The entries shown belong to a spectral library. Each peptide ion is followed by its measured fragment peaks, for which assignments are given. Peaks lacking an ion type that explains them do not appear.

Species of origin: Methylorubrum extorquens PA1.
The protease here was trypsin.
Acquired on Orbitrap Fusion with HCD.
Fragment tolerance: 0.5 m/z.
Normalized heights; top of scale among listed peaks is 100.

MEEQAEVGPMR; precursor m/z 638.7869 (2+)
(233.1 48%) = a2
(244.1 7%) = b2-NH3
(261.1 49%) = b2
(362.1 8%) = a3
(390.1 21%) = b3
(403.3 13%) = y3
(460.2 100%) = y4
(461.1 9%) = y4 M+1
(518.3 9%) = b4
(559.4 42%) = y5
(560.3 13%) = y5 M+1
(589.3 9%) = b5
(629.7 14%) = p-H2O²⁺
(670.4 7%) = y6-H2O
(688.4 60%) = y6
(689.3 7%) = y6 M+1
(759.5 44%) = y7
(760.5 22%) = y7 M+1
(870.5 7%) = y8-NH3
(887.5 23%) = y8
(888.6 9%) = y8 M+1
(998.5 6%) = y9-H2O
(1016.5 34%) = y9
(1017.5 21%) = y9 M+1
Match probability: 99%